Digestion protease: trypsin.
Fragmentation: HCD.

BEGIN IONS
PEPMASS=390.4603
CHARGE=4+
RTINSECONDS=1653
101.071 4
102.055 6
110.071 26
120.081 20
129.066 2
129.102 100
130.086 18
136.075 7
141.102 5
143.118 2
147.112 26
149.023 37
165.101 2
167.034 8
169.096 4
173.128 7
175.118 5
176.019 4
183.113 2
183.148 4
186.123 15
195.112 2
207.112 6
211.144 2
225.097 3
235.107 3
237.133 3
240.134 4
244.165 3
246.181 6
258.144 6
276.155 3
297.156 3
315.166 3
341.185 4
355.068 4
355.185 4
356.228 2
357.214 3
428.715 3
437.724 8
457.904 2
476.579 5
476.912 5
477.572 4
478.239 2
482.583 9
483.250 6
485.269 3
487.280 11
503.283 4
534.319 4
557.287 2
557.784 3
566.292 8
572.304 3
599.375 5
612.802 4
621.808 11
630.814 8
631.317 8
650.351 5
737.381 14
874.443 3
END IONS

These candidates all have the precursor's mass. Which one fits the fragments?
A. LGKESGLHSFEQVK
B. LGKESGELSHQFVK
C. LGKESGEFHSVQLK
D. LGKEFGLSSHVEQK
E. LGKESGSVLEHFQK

Option: A; peptide: LGKESGLHSFEQVK.

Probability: 99%
Ions assigned: 129.102 y1-H2O; 110.071 immonium H; 147.112 y1; 120.081 immonium F; 130.086 y1-NH3; 737.381 y6; 621.808 y11-H2O²⁺; 482.583 y13³⁺; 437.724 y7²⁺; 631.317 y11²⁺ M+1; 630.814 y11²⁺; 566.292 y10²⁺; 102.055 immonium E; 258.144 b5²⁺; 246.181 y2; 650.351 y5; 141.102 b3-H2O²⁺; 503.283 y4; 101.071 immonium Q; 874.443 y7; 572.304 b6; 428.715 y7-H2O²⁺; 315.166 internal-GKE; 357.214 y3-NH3; 557.784 y10-NH3²⁺; 297.156 internal-GKE-H2O; 485.269 y4-H2O; 356.228 y3-H2O; 557.287 y10-H2O²⁺; 143.118 a2